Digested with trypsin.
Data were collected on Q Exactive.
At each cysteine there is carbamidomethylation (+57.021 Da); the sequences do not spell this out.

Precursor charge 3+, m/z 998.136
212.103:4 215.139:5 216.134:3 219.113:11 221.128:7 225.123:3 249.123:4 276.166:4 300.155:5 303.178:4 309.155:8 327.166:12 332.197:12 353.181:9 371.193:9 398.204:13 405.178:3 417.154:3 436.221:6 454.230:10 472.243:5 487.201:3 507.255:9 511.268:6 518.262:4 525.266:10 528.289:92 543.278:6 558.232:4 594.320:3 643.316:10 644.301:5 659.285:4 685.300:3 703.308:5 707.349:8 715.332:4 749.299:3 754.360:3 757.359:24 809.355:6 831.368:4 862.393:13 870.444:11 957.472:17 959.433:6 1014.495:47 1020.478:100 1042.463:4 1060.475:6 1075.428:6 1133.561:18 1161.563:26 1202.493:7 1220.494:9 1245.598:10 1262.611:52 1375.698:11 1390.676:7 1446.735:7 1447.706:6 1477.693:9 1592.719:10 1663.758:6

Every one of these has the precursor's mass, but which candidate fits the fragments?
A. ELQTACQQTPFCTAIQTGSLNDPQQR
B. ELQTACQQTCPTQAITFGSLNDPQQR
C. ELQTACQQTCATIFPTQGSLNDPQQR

B, that is, ELQTACQQTCPTQAITFGSLNDPQQR.

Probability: 99%
Peak assignments: {"528.29": "y4", "1262.61": "y11", "1014.50": "y9", "1161.56": "y10", "757.36": "y6", "957.47": "y8", "398.20": "internal PTQA", "327.17": "internal PTQ", "1375.70": "y12", "870.44": "y7", "525.27": "b5-H2O", "1245.60": "y11-NH3", "643.32": "y5", "454.23": "b4-H2O", "1220.49": "b10", "353.18": "b3-H2O", "371.19": "b3", "309.16": "internal PTQ-H2O", "221.13": "internal TF-CO", "1446.74": "y13", "1202.49": "b10-H2O", "511.27": "y4-NH3", "543.28": "b5", "959.43": "b8", "1060.48": "b9", "703.31": "b6", "472.24": "b4", "215.14": "a2", "249.12": "internal TF", "831.37": "b7", "1042.46": "b9-H2O", "303.18": "y2", "417.15": "internal CQQ", "487.20": "internal QTCP", "225.12": "b2-H2O", "685.30": "b6-H2O"}